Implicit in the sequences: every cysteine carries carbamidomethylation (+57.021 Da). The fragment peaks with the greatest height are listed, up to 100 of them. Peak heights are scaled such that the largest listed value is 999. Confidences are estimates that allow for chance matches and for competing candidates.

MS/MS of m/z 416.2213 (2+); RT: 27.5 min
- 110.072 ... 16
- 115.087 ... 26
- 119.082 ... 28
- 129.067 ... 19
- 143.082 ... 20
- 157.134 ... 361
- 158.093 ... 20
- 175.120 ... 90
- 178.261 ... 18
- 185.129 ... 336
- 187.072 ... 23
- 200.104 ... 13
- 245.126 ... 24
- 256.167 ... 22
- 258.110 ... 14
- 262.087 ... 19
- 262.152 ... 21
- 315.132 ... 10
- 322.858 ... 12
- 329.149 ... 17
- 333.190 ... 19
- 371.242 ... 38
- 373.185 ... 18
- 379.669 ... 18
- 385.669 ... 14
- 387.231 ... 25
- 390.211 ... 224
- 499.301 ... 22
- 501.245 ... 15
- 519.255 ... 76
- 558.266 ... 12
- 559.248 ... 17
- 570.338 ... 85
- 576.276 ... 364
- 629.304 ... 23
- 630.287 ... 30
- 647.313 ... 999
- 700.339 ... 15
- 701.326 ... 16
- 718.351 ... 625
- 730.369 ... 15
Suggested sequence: IAAGEGASR (confident)
Elemental formula: C33H58N12O13 | Calculated monoisotopic mass: 830.4246 Da | Precursor error: +4.1 ppm | Cleavages seen: 8 of 8 | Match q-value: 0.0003 | From protein: tRNA and rRNA cytosine-C5-methylase (RNA methyltransferase) protein (sun, Q2KDF9) | Species: Rhizobium etli | Residues whose order the peaks leave open: none
Fragment assignments: 115.087 -> int. AA-CO; 129.067 -> int. AG; 143.082 -> int. AA; 157.134 -> a_2+; 158.093 -> y_1-NH3+; 175.120 -> y_1+; 185.129 -> b_2+; 187.072 -> int. GE; 200.104 -> int. AAG; 245.126 -> y_2-NH3+; 256.167 -> b_3+; 258.110 -> int. AGE; 262.152 -> y_2+; 315.132 -> int. AGEG; 329.149 -> int. AAGE; 333.190 -> y_3+; 373.185 -> y_4-NH3+; 390.211 -> y_4+; 501.245 -> y_5-H2O+; 519.255 -> y_5+; 558.266 -> y_6-H2O+; 559.248 -> y_6-NH3+; 576.276 -> y_6+; 629.304 -> y_7-H2O+; 630.287 -> y_7-NH3+; 647.313 -> y_7+; 700.339 -> y_8-H2O+; 701.326 -> y_8-NH3+; 718.351 -> y_8+

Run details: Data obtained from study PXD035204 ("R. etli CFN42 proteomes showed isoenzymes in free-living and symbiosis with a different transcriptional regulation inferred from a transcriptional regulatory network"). Biological source: Rhizobium etli CFN 42. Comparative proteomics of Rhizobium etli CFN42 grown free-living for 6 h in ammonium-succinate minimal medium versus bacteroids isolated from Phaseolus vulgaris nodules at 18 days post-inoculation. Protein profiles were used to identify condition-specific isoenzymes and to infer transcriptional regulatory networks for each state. The sample: strain: CFN42; material: bacteroids from root nodules; setting: symbiosis with Phaseolus vulgaris; time: 18 days post-inoculation. The enzyme used for digestion was trypsin. Acquisition: HCD on LTQ.